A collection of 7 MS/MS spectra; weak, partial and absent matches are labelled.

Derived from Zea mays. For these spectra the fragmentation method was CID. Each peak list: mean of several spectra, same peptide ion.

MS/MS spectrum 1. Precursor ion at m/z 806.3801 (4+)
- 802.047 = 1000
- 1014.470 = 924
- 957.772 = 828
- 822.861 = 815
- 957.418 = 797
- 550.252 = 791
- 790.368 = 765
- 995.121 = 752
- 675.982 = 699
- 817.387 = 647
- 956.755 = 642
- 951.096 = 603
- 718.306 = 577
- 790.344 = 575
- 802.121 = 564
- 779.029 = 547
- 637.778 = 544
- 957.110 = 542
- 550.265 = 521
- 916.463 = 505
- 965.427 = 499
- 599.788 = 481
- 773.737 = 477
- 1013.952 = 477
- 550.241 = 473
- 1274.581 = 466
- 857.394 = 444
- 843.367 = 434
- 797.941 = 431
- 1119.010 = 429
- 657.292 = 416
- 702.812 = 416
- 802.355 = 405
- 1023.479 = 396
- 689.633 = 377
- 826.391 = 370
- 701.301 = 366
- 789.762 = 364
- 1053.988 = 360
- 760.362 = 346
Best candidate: GPSIWDSFAHVPGNIAGNQN[+0.9840]GDVAVDQYHR (uncertain)
Annotated peaks:
y11++ 637.778
y19+++ 675.982
y5-NH3 701.301
y5 718.306
precursor-NH3++++ 802.121
y6 817.387
y15++ 822.861
y26+++ 956.755
y28+++ 1023.479
y20-H2O++ 1053.988
y11 1274.581

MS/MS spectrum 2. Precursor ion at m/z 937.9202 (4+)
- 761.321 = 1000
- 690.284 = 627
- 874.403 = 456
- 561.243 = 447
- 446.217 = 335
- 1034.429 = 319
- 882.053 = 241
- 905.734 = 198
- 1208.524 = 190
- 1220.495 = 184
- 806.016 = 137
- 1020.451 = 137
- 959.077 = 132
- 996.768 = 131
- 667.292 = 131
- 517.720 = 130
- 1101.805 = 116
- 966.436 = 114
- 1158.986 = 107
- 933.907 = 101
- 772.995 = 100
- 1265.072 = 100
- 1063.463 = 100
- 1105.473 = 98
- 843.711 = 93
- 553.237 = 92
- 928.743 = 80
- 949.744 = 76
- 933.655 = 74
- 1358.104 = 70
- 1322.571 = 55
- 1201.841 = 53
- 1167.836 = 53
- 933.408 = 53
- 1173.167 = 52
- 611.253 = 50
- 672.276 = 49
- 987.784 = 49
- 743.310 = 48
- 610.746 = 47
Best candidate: FTSESVNEGHPDKLC[+57.0215]DQVSDAVLDAC[+57.0215]LAQ[+0.9840]DPDSK (probable)
Annotated peaks:
y4 446.217
y9++ 517.720
y10++ 553.237
y5 561.243
y11++ 610.746
y11++ isotope 611.253
y12++ 667.292
y6-H2O 672.276
y6 690.284
y7-H2O 743.310
y7 761.321
b21+++ 772.995
b22+++ 806.016
b23+++ 843.711
y8 874.403
b24+++ 882.053
b25+++ 905.734
y25+++ 933.408
precursor-NH3++++ 933.655
precursor-NH3++++ isotope 933.907
b26+++ 959.077
b27+++ 996.768
b28+++ 1020.451
y9 1034.429
b29+++ 1063.463
b30+++ 1101.805
y10 1105.473
b21++ 1158.986
b22++ 1208.524
y11 1220.495
b23++ 1265.072
b24++ 1322.571
b25++ 1358.104

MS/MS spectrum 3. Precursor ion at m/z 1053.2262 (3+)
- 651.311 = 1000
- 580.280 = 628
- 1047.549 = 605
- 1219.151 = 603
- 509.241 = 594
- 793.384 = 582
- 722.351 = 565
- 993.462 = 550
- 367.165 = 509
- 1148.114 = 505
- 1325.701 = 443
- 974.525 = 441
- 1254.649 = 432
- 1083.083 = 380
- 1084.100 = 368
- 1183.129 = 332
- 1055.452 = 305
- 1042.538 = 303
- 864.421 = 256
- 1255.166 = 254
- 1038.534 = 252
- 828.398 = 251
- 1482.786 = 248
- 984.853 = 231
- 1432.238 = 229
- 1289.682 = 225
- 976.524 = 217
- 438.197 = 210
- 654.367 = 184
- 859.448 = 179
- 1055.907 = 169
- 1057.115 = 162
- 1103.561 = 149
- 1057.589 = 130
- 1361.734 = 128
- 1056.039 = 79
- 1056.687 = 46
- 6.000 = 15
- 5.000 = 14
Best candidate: GHTAAAAAAAAEPALGLTKPNAVEPPQVTFSAK (probable)
Annotated peaks:
b4 367.165
b6 509.241
b7 580.280
b8 651.311
b9 722.351
b10 793.384
y8-H2O 859.448
b11 864.421
y9 974.525
b12 993.462
precursor-NH3+++ 1047.549
y21++ 1083.083
y10 1103.561
y23++ 1183.129
y26++ 1289.682

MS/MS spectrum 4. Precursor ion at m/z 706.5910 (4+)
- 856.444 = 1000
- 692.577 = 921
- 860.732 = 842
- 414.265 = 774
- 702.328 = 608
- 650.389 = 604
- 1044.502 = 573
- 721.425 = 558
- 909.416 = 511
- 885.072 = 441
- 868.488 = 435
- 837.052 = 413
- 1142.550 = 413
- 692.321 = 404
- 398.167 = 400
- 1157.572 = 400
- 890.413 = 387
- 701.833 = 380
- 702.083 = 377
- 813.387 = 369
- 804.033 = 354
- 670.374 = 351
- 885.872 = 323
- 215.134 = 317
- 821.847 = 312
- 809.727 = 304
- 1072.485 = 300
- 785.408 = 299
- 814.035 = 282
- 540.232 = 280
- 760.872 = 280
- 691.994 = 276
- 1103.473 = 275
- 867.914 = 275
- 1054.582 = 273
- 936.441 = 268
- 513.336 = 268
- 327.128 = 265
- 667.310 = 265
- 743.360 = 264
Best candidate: GPN[+0.9840]GAAAGVGAQHSQC[+57.0215]YAAWFAHVPGLK (probable)
Annotated peaks:
b4 327.128
b5 398.167
y4 414.265
y5 513.336
b7 540.232
y6 650.389
y17+++ 667.310
y27++++ 692.321
y27++++ isotope 692.577
precursor-H2O++++ 702.083
precursor-NH3++++ 702.328
y7 721.425
b24+++ 804.033
y15++ 867.914
y8 868.488
y26+++ 890.413
y16++ 936.441
y9 1054.582
b13-NH3 1072.485
y21++ 1142.550

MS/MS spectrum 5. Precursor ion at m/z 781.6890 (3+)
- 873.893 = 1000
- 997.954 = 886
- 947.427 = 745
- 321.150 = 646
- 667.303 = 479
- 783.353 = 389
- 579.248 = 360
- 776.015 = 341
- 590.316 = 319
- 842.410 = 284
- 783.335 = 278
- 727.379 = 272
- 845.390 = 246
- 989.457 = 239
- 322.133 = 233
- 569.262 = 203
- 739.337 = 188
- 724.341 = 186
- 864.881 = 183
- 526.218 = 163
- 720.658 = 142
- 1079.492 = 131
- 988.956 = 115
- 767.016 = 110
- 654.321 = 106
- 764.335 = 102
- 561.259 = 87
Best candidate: GAGYTFGQDISEQFN[+0.9840]HTN[+0.9840]NLK (uncertain); else GAGYTFGQDISEQFN[+0.9840]HTNN[+0.9840]LK (uncertain)
Localization is not certain.
Annotated peaks (top candidate):
b6-H2O 579.248
y5 590.316
y11++ 667.303
y6 727.379
b8-H2O 764.335
precursor-NH3+++ 776.015
y7 842.410
y14++ 845.390
y15-H2O++ 864.881
y15++ 873.893
y16++ 947.427
y17-H2O++ 988.956
y8 989.457
y17++ 997.954
y18++ 1079.492

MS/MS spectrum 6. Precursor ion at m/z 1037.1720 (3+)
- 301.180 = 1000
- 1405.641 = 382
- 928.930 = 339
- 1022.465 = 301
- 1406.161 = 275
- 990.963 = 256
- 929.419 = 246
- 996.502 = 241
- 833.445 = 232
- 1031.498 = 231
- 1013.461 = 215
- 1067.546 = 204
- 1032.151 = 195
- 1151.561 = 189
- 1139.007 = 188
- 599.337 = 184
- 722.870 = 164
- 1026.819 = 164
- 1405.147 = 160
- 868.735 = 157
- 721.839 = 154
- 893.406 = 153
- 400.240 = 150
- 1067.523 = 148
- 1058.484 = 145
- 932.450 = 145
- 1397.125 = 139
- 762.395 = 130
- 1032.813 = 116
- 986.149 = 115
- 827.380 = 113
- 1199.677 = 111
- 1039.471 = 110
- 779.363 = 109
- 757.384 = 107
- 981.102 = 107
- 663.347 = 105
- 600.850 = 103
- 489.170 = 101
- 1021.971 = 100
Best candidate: GPLENLADHLADPVN[+0.9840]NNAWAYATNFVPGK (uncertain); else GPLENLADHLADPVNNN[+0.9840]AWAYATNFVPGK (outside chance); else GPLENLADHLADPVNN[+0.9840]NAWAYATNFVPGK (outside chance); else GPLEN[+0.9840]LADHLADPVNNNAWAYATNFVPGK (outside chance)
Localization is not certain.
Annotated peaks (top candidate):
y3 301.180
y4 400.240
b14++ 721.839
y7 762.395
b15++ 779.363
b16-H2O++ 827.380
y8 833.445
b17++ 893.406
b18++ 928.930
b9-H2O 929.419
y17++ 932.450
y9 996.502
b19-NH3++ 1013.461
b19++ 1021.971
precursor-NH3+++ 1031.498
y10 1067.546
b21++ 1139.007
b26++ 1405.147
b26++ isotope 1405.641
b26++ 2nd isotope 1406.161

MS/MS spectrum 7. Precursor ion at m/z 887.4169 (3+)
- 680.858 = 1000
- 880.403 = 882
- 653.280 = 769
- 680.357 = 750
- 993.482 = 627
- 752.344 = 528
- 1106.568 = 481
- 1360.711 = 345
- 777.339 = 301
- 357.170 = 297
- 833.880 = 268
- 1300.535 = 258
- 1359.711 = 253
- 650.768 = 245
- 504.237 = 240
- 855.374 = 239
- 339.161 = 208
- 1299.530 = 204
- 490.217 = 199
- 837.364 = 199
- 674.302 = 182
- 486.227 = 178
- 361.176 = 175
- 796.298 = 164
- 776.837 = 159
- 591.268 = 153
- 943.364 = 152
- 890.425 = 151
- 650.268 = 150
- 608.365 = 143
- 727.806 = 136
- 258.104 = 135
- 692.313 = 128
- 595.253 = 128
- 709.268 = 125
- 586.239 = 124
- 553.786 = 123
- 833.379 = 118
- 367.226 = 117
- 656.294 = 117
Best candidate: EQVFSTYSDN[+0.9840]Q[+0.9840]PGVLIQVYEGER (secure)
Annotated peaks:
b2 258.104
b3-H2O 339.161
b3 357.170
y3 361.176
int. PGVL 367.226
b4-H2O 486.227
y4 490.217
b4 504.237
y9++ 553.786
b5 591.268
int. PGVLIQ 608.365
y5 653.280
b6-H2O 674.302
y12++ 680.357
y12++ isotope 680.858
b6 692.313
y6 752.344
b7-H2O 837.364
b7 855.374
y7 880.403
y8 993.482
y9 1106.568
y12 1359.711
y12 isotope 1360.711